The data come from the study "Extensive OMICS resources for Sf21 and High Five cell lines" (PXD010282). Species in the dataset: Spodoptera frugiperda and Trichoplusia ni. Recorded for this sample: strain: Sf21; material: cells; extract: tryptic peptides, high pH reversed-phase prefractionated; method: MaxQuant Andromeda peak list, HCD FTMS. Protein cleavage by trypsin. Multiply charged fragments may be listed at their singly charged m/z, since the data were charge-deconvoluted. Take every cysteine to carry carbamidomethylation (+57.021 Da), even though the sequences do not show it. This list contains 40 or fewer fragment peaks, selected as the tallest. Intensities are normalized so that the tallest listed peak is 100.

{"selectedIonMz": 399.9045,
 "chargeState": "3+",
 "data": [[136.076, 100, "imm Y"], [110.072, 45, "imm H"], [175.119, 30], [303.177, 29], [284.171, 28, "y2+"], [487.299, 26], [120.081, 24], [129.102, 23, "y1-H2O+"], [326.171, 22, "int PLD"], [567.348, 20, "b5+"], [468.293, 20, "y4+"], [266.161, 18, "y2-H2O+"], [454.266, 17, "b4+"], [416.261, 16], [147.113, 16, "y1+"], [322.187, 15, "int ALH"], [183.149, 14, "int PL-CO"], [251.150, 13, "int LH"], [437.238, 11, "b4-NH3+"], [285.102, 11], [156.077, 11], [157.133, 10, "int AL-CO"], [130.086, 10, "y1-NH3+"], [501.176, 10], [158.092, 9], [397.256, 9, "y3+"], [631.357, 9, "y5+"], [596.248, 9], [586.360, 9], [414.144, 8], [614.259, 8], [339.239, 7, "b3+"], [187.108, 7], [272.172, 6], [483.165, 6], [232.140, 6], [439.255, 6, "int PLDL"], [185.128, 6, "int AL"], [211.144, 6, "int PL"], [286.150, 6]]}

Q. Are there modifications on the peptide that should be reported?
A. Nope.

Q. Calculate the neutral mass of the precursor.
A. 1196.692 Da; that is (m/z − 1.00728) times 3.

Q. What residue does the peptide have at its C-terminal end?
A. That is lysine (K).

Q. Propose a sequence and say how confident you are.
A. KPLDLYALHK (0.99)